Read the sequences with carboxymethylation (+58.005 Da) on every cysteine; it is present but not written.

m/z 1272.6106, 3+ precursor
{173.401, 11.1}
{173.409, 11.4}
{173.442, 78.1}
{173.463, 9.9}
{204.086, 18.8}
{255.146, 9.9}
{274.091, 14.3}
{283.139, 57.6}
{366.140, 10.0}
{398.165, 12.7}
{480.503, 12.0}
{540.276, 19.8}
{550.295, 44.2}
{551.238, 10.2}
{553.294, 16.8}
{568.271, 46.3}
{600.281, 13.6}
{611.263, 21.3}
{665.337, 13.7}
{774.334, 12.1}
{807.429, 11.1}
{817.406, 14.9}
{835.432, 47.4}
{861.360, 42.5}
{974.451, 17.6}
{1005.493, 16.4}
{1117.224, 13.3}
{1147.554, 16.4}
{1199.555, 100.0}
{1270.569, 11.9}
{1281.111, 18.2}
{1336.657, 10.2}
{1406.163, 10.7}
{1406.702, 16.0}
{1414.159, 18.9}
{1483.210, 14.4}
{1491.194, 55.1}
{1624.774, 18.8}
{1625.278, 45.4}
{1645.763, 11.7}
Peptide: no reliable match

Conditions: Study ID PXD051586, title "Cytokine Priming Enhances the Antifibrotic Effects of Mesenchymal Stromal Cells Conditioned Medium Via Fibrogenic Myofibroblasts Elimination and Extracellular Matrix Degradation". The sample was sourced from Homo sapiens. Recorded for this sample: strain: adipose-derived mesenchymal stromal cells; material: conditioned medium; treatment: none (resting); extract: proteins retained on 3 kDa filter. The protease here was trypsin. For these measurements the instrument was Orbitrap Fusion.